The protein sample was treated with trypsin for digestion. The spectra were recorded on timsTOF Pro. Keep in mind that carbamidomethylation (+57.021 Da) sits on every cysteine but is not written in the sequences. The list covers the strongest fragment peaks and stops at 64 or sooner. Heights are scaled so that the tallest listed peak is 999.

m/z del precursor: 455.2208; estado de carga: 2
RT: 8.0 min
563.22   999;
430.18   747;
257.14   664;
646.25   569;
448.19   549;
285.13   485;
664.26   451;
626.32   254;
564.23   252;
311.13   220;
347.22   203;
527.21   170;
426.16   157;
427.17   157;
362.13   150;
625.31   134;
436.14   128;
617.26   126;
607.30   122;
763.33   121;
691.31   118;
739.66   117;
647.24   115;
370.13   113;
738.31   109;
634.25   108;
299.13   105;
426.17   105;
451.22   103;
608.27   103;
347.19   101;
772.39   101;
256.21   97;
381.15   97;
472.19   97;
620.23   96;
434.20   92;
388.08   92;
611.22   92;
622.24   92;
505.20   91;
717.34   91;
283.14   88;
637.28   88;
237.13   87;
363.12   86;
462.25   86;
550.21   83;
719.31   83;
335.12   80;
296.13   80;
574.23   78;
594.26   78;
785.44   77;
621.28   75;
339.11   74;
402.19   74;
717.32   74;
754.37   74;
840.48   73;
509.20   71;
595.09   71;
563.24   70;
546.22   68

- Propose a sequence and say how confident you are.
  HFYDTVK, 99%

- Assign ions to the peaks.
  257.14 a2, 283.14 int. FY-CO, 285.13 b2, 311.13 int. FY, 347.22 y3, 430.18 b3-H2O, 448.19 b3, 462.25 y4, 527.21 int. FYDT, 563.22 b4, 607.30 y5-H2O, 625.31 y5, 646.25 b5-H2O, 664.26 b5, 754.37 y6-H2O, 763.33 b6